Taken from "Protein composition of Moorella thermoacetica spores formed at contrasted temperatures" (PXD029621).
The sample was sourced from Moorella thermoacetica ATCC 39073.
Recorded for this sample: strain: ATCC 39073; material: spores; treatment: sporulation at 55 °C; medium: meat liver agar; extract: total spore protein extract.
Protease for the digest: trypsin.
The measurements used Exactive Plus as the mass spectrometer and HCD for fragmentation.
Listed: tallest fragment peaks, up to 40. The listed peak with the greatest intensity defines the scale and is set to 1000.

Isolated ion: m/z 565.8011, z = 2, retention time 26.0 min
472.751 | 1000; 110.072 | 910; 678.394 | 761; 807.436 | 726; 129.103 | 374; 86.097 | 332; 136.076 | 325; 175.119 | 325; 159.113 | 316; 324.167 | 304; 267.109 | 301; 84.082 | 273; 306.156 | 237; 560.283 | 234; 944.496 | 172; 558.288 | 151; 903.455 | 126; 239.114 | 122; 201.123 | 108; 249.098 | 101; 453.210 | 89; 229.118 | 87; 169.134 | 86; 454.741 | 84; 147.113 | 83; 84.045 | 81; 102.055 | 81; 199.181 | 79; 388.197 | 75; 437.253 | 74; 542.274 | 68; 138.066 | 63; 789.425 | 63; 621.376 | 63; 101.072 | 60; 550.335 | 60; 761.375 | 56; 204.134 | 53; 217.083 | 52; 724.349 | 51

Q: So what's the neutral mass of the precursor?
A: The calculation (m/z − 1.00728) × 2 returns 1129.588 Da.

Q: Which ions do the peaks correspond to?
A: 84.045 [imm. E-H2O], 86.097 [imm. L/I], 102.055 [imm. E], 110.072 [imm. H], 136.076 [imm. Y], 159.113 [a2], 175.119 [y1], 239.114 [internal HE-CO], 249.098 [internal HE-H2O], 267.109 [internal HE], 306.156 [b3-H2O], 324.167 [b3], 437.253 [y3], 453.210 [b4], 472.751 [y8²⁺], 550.335 [y4], 621.376 [y5], 678.394 [y6], 789.425 [y7-H2O], 807.436 [y7], 944.496 [y8]

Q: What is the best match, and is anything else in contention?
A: SVHEGAIYVR, 0.99